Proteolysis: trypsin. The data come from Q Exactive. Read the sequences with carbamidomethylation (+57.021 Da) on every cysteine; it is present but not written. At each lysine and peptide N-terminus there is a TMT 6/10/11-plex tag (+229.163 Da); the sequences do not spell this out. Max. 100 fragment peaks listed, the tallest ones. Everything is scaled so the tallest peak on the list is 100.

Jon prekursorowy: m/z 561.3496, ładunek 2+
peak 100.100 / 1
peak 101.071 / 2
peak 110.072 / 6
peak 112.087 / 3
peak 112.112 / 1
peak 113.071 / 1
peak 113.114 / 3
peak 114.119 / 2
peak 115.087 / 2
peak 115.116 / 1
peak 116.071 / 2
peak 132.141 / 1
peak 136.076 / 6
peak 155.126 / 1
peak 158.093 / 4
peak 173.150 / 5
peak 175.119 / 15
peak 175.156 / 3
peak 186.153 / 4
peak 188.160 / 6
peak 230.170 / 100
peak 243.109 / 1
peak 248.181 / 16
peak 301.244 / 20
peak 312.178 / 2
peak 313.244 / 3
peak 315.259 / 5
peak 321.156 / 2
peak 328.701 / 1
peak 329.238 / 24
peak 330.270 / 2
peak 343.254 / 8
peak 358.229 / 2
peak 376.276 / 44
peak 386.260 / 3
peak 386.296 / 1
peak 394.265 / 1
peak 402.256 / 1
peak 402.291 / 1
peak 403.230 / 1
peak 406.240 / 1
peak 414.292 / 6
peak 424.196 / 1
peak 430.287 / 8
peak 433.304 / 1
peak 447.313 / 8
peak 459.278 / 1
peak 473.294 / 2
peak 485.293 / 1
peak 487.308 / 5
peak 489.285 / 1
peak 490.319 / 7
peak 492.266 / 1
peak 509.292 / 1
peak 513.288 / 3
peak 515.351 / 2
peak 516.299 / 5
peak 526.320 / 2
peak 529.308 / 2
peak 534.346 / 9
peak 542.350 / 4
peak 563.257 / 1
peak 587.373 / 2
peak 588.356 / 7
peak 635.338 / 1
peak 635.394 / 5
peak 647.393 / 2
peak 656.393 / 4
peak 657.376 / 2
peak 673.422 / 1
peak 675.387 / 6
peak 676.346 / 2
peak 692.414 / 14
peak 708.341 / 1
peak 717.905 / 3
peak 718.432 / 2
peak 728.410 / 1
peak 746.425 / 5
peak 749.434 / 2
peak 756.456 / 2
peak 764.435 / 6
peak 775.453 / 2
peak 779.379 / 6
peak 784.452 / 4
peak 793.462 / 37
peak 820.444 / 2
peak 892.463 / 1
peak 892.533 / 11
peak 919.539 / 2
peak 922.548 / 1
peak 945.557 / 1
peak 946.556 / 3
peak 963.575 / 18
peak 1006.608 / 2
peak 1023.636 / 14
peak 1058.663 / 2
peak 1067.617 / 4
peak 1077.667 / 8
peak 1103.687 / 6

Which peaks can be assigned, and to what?
mz,ion
230.17,intact tag
301.24,a1
329.24,b1
376.28,y1
402.29,a2
430.29,b2
447.31,y2
487.31,b3
534.35,y3
588.36,b4
635.39,y4
647.39,a5
657.38,b5-H2O
675.39,b5
692.41,y5
718.43,a6
728.41,b6-H2O
746.43,b6
775.45,y6-H2O
793.46,y6

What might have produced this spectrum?
VTGTSAK (confidence 0.99)

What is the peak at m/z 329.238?
That's b1 at m/z 329.238, in other words the first residue (V), charge 1+.